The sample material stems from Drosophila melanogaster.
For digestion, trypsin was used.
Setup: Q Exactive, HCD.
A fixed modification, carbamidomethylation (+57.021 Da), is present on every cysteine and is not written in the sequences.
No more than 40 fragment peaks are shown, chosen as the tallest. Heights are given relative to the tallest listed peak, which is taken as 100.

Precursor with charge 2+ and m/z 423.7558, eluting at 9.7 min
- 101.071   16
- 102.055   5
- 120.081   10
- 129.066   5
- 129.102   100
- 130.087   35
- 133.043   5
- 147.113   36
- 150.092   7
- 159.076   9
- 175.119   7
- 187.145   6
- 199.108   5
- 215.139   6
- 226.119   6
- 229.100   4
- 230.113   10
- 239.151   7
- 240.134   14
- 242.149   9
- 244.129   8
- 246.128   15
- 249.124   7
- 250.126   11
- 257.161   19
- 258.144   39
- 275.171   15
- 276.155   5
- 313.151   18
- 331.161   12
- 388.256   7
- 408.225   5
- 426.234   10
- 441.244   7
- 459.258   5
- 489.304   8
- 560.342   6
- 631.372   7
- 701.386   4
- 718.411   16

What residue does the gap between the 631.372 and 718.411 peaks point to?
The distance between the peaks is 87.039, which fits the residue mass of serine (S), 87.032.

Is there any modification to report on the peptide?
No modifications to list.

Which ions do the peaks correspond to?
  147.113 y1 +K
  275.171 y2 +Q
  388.256 y3 +L
  489.304 y4 +T
  560.342 y5 +A
  631.372 y6 +A
  718.411 y7 +S
  459.258 b5
  129.102 y1-H2O
  130.087 y1-NH3
  257.161 y2-H2O
  258.144 y2-NH3
  701.386 y7-NH3
  199.108 b2-NH3
  441.244 b5-H2O
  226.119 internal AAT-H2O
  230.113 internal SAA
  244.129 internal AAT
  331.161 internal SAAT
  101.071 immonium Q

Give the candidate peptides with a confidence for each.
KSAATLQK
Match probability: 0.99

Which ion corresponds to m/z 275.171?
Identity of m/z 275.171: y2 - the last 2 residues (QK), charge 1+.

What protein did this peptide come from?
Mitochondrial-processing peptidase subunit beta (UQCR-C1, Q9VFF0), residues 26 to 33.